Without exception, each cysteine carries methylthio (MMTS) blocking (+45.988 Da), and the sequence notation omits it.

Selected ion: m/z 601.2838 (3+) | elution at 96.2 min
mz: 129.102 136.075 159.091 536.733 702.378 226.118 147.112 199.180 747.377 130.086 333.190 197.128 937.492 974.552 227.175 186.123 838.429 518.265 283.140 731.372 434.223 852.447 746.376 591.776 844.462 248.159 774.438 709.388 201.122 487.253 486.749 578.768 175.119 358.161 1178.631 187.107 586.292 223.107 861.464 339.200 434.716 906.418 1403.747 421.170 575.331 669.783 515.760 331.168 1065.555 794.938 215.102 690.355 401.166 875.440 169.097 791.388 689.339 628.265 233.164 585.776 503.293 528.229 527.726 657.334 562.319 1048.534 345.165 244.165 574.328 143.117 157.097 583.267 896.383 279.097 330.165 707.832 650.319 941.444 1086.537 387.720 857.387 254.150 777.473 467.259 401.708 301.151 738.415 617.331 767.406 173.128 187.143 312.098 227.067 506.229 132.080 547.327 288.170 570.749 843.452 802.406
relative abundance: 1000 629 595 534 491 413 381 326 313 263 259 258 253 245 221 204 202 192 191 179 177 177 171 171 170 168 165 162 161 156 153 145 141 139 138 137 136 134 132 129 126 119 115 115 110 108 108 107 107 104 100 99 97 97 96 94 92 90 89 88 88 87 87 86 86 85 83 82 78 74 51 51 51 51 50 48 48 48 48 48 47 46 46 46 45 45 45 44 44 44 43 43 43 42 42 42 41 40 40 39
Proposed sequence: (-17.03)-QLYDKQHDEDTLWK, probability 60%; (-17.03)-QIYDKQHDEDTLWK, probability 35%
The I/L forms fit the peaks equally well.
Assignments (first sequence):
129.102 y1-H2O
130.086 y1-NH3
136.075 Imm-Y
147.112 y1
159.091 Imm-W
197.128 a2
330.165 int(DTL)
333.190 y2
506.229 b8 2+
547.327 y4
570.749 b9 2+
628.265 b10 2+
650.319 y10 2+
669.783 b11-H2O 2+
707.832 y11 2+
791.388 y6
906.418 y7

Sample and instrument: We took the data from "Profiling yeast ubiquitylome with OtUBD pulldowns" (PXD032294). This one is from Saccharomyces cerevisiae. Experimental condition: material: whole cell lysate, affinity pulldown eluate; medium: YPD; time: mid-exponential phase. The digesting enzyme was trypsin. Analysis was carried out on Q Exactive.